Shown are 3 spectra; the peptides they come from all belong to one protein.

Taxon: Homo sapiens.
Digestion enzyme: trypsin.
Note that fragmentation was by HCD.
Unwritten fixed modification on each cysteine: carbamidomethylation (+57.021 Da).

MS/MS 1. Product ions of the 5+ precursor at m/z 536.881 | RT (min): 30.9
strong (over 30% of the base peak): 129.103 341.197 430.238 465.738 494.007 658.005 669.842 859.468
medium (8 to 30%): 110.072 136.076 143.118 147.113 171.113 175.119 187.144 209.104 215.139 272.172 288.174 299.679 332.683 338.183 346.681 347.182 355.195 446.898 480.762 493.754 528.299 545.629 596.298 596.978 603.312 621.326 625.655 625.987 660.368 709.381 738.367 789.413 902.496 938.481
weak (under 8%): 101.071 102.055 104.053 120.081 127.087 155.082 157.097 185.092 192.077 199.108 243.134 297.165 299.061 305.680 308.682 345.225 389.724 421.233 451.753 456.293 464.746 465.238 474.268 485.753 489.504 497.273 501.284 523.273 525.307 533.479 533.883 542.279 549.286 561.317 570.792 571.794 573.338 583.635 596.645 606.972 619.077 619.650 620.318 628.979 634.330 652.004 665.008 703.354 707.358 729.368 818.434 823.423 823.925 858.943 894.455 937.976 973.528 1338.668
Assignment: AHKMQLPSAAGLHPTGHQSKEELGR, 99%
Annotated peaks: y1 at 175.12, y3 at 345.23, y4 at 474.27, y5 at 603.31, y7 at 818.43, y9++ at 542.28, y10++ at 570.79, y12 at 1338.67, y12++ at 669.84, y12+++ at 446.90, y13++ at 738.37, y15++ at 823.42, y15+++ at 549.29, y16++ at 858.94, y17++ at 894.46, y17+++ at 596.65, y18++ at 937.98, y18+++ at 625.66, y19+++ at 658.01, b2 at 209.10, b5 at 596.30, b6 at 709.38, b6++ at 355.20, y8-H2O++ at 464.75, y8-NH3++ at 465.24, y13-H2O++ at 729.37, b6-NH3++ at 346.68, b7-NH3 at 789.41, parent-NH3^5 at 533.48, internal-PSAAGL at 497.27, internal-KMQL at 501.28, imm. Q at 101.07, imm. E at 102.06, imm. M at 104.05, imm. H at 110.07, y17+++ 13C at 596.98, y18+++ 13C at 625.99, y15++ 13C at 823.93

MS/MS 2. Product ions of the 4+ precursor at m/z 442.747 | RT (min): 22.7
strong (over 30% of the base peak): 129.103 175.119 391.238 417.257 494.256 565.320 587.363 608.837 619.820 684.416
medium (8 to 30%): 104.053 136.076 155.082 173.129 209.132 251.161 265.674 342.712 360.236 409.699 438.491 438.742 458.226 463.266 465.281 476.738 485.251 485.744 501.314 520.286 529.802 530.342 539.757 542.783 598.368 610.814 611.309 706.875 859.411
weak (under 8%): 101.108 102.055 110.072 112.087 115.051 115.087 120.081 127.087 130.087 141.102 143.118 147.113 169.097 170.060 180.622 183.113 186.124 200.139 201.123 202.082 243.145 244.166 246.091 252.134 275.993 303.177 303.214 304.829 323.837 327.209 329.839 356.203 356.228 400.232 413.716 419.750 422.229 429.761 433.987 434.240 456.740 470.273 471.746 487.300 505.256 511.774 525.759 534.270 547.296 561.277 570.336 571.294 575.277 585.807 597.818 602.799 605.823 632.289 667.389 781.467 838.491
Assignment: KGGLGGKMNSGPPGLGGKR, 99%
Annotated peaks: y1 at 175.12, y2 at 303.21, y3 at 360.24, y3++ at 180.62, y4 at 417.26, y4++ at 209.13, y5 at 530.34, y5++ at 265.67, y6 at 587.36, y7 at 684.42, y7++ at 342.71, y8 at 781.47, y8++ at 391.24, y9 at 838.49, y9++ at 419.75, y10++ at 463.27, y11++ at 520.29, y12++ at 585.81, y15++ at 706.88, y18+++ at 547.30, b2 at 186.12, b3 at 243.15, b4 at 356.23, b6 at 470.27, b7 at 598.37, b9++ at 422.23, b11++ at 494.26, b11+++ at 329.84, b12++ at 542.78, b14++ at 619.82, y4-NH3 at 400.23, y6-NH3 at 570.34, y7-NH3 at 667.39, y11-NH3++ at 511.77, b2-NH3 at 169.10, b8-H2O++ at 356.20, b9-NH3++ at 413.72, b10-H2O++ at 456.74, b11-H2O++ at 485.25, b11-NH3++ at 485.74, b12-NH3++ at 534.27, b14-H2O++ at 610.81, b14-NH3++ at 611.31, a1 at 101.11, parent-NH3++++ at 438.49, internal-GG at 115.05, internal-GP-CO at 127.09, internal-GP at 155.08, internal-NS at 202.08, internal-MN at 246.09, internal-GPP at 252.13, imm. M at 104.05, imm. R-NH3 at 112.09, parent-NH3++++ 13C at 438.74

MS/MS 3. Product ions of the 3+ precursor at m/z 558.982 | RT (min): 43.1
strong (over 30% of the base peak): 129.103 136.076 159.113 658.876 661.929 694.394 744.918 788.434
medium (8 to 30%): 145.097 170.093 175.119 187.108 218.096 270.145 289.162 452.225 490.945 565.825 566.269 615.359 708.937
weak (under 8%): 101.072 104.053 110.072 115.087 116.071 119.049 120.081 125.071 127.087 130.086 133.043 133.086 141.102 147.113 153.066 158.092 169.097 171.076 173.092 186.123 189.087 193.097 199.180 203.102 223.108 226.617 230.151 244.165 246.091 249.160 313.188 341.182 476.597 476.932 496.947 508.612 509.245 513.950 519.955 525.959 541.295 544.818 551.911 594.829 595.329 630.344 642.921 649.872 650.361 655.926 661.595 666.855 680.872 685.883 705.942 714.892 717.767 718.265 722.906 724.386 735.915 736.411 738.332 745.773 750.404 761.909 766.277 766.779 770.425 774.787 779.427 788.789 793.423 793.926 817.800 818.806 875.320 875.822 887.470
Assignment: VSTASVGRFQERLPK, 99%
Annotated peaks: y1 at 147.11, y2 at 244.17, y9++ at 565.83, y10++ at 615.36, y11++ at 658.88, y12++ at 694.39, y13++ at 744.92, y13+++ at 496.95, y14++ at 788.43, y14+++ at 525.96, b2 at 187.11, y1-H2O at 129.10, y1-NH3 at 130.09, y5-NH3++ at 313.19, y11-H2O++ at 649.87, y11-NH3++ at 650.36, y12-NH3++ at 685.88, y13-H2O++ at 735.92, y13-NH3++ at 736.41, y14-H2O++ at 779.43, b2-H2O at 169.10, b3-H2O at 270.15, b4-H2O at 341.18, b9-H2O at 887.47, a2 at 159.11, internal-TA-CO at 145.10, internal-ST-H2O at 171.08, internal-TA at 173.09, internal-ST at 189.09, imm. Q at 101.07, imm. F at 120.08

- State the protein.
  Ribosome biogenesis regulatory protein homolog (RRS1, Q15050).

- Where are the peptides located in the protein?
  AHKMQLPSAAGLHPTGHQSKEELGR (196-220), VSTASVGRFQERLPK (227-241), KGGLGGKMNSGPPGLGGKR (335-353).

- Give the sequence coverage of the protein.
  Covered residues: 59/365 (16%).